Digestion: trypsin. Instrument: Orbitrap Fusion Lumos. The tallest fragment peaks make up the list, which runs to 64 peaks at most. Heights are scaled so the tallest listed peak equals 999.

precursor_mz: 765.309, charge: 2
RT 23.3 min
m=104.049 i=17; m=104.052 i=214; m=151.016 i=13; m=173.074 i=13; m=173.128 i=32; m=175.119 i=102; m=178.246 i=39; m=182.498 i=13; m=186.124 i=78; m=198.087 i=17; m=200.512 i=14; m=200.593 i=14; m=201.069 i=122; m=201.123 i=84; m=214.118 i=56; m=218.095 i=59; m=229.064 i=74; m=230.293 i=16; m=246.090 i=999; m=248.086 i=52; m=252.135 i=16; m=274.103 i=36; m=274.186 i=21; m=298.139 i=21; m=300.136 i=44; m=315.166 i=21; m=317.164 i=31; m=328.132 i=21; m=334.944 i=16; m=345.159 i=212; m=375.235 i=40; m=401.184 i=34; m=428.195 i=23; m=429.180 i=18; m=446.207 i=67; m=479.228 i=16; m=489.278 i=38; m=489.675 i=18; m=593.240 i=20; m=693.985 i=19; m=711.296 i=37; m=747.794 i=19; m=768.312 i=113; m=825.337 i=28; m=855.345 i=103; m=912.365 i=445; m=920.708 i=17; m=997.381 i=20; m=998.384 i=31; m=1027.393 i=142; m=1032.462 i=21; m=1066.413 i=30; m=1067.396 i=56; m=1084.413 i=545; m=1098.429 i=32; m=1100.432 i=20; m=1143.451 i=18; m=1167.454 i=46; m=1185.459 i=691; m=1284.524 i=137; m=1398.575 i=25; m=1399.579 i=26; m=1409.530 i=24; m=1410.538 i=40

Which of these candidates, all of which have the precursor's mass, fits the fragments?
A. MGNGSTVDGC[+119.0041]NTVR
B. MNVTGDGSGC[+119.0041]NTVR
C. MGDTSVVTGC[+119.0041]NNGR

Choose B, MNVTGDGSGC[+119.0041]NTVR. Number of matched b and y ions: 7 for A, 17 for B and 2 for C.

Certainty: 0.90
Fragment matches: 104.052 (immonium M), 173.128 (int VT-CO), 175.119 (y_1), 186.124 (int NV-CO), 201.123 (int VT), 214.118 (int NV), 218.095 (a_2), 229.064 (b_2-NH3), 246.090 (b_2), 274.103 (int TGD), 274.186 (y_2), 315.166 (int NVT), 317.164 (a_3), 328.132 (b_3-NH3), 345.159 (b_3), 375.235 (y_3), 428.195 (b_4-H2O), 429.180 (b_4-NH3), 446.207 (b_4), 489.278 (y_4), 593.240 (y_11²⁺), 711.296 (y_5), 768.312 (y_6), 855.345 (y_7), 912.365 (y_8), 1027.393 (y_9), 1066.413 (y_10-H2O), 1067.396 (y_10-NH3), 1084.413 (y_10), 1167.454 (y_11-H2O), 1185.459 (y_11), 1284.524 (y_12), 1398.575 (y_13), 1399.579 (y_13 M+1)